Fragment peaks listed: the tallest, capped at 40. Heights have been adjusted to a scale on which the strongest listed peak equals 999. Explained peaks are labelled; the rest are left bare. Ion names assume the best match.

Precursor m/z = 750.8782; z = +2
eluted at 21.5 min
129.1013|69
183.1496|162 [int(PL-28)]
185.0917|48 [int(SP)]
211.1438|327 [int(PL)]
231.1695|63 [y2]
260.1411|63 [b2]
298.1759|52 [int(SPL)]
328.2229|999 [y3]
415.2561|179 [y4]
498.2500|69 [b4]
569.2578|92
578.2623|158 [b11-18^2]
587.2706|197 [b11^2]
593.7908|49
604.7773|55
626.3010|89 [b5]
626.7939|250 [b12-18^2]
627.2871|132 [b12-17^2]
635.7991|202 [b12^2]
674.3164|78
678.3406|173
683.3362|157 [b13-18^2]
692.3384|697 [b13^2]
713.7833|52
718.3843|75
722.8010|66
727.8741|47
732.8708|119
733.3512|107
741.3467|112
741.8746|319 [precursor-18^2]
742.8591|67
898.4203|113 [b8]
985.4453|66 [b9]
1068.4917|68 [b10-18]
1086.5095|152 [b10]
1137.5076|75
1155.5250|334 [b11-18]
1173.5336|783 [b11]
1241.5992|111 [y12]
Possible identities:
1. MKHTQSGQSTSPLV (prob. 99%)
Modifications: none
Molecular formula: C62H105N19O22S
Matched intensity: 82%
Bonds covered: 9 of 13
Neutral mass: 1499.742 Da
Residues whose order the peaks leave open: M1-K2, H3-T4, S6-Q8

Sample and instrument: Experimental condition: run type: standard. The technique used to fragment the peptides was HCD. The peptides are synthetic standards.